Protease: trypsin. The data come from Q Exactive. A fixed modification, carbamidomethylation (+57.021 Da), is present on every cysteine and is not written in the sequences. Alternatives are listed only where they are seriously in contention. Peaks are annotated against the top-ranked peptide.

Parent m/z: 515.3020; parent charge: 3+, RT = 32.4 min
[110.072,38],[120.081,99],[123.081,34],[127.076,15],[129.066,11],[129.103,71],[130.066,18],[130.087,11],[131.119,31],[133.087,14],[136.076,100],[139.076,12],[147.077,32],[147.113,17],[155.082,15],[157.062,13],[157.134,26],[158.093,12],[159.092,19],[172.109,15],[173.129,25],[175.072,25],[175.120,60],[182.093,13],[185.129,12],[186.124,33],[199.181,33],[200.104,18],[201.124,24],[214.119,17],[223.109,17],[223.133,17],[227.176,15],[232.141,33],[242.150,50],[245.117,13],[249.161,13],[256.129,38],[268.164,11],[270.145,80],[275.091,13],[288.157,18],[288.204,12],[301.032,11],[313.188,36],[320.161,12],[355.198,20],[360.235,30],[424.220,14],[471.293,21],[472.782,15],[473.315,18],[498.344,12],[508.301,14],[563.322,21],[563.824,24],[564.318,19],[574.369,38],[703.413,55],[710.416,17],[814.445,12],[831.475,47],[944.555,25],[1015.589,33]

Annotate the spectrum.
y(1) +R	175.120
y(2) +G	232.141
y(3) +K	360.235
y(4) +I	473.315
y(5) +T	574.369
y(6) +E	703.413
y(7) +Q	831.475
y(8) +L	944.555
y(8)(2+)	472.782
y(9) +A	1015.589
y(9)(2+)	508.301
b(2) +SS	175.072
b(3) +L	288.157
y(1)-NH3	158.093
y(3)-NH3(2+)	172.109
y(7)-NH3	814.445
y(10)-H2O(2+)	563.322
y(10)-NH3(2+)	563.824
b(2)-H2O	157.062
b(3)-H2O	270.145
a(2)	147.077
int(LQA)	313.188

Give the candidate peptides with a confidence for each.
1. SSLLQALQETIKGR - 99%

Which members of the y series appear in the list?
y1, y2, y3, y4, y5, y6, y7, y8 and y9.

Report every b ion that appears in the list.
b2 and b3.

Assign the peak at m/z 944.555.
At m/z 944.555 the ion is y(8), which denotes the last 8 residues (LQETIKGR), charge 1+.